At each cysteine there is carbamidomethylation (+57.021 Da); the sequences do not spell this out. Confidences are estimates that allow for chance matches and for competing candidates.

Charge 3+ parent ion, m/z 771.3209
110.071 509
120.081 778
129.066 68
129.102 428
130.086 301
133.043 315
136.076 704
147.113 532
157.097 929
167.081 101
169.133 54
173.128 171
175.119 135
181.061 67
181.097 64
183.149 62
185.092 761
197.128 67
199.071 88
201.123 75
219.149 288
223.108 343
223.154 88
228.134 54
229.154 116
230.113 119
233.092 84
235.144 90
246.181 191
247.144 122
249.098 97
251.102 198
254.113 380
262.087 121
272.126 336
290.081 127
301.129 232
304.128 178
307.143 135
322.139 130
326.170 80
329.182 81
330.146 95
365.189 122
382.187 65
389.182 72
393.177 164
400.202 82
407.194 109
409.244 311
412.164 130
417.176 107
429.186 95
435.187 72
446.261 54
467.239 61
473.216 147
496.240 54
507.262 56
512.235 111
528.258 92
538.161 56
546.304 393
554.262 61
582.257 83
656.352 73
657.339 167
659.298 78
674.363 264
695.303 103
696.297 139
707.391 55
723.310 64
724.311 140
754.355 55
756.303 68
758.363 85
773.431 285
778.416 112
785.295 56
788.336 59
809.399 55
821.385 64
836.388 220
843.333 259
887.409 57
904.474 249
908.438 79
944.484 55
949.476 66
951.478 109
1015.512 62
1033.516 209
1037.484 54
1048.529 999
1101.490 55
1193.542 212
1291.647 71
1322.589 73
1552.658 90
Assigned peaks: y1 +K at 147.11 | y2 +V at 246.18 | y3 +Y at 409.24 | y4 +H at 546.30 | y5 +Q at 674.36 | y6 +V at 773.43 | y7 +M at 904.47 | y8 +E at 1033.52 | y9 +C at 1193.54 | y10 +E at 1322.59 | b2 +SP at 185.09 | b3 +S at 272.13 | b4 +Y at 435.19 | b5 +F at 582.26 | b6 +N at 696.30 | b7 +M(ox) at 843.33 | y1-H2O at 129.10 | y1-NH3 at 130.09 | y2-NH3 at 229.15 | y5-NH3 at 657.34 | y8-H2O at 1015.51 | y12-CH4SO at 1552.66 | b2-H2O at 167.08 | b3-H2O at 254.11 | b4-H2O at 417.18 | a2 at 157.10 | a4 at 407.19 | a5 at 554.26 | internal SY-CO at 223.11 | internal VQ at 228.13 | internal SY-H2O at 233.09 | internal SY at 251.10 | internal NM(ox) at 262.09 | internal EC at 290.08 | internal HY at 301.13 | internal QHY at 429.19 | internal VQHY at 528.26 | internal NM(ox)M(ox)E at 538.16 | internal PSYFNM(ox) at 756.30 | immonium H at 110.07 | immonium F at 120.08 | immonium C(cam) at 133.04 | immonium Y at 136.08
Proposed sequence: SPSYFNM(ox)M(ox)ECEMVQHYVK (0.99)
Elemental formula: C99H146N24O32S4
Mass error: -0.4 ppm
Matched intensity: 64%
Bonds covered: 16 of 17
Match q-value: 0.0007
Neutral mass: 2310.941 Da

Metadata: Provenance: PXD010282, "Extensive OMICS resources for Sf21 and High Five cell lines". The study covers Spodoptera frugiperda and Trichoplusia ni. Sample conditions: strain: Sf21; material: cells; extract: tryptic peptides, high pH reversed-phase prefractionated; method: MaxQuant Andromeda peak list, HCD FTMS. The digestion used trypsin. Charge deconvolution was applied to those fragments whose charge was readable.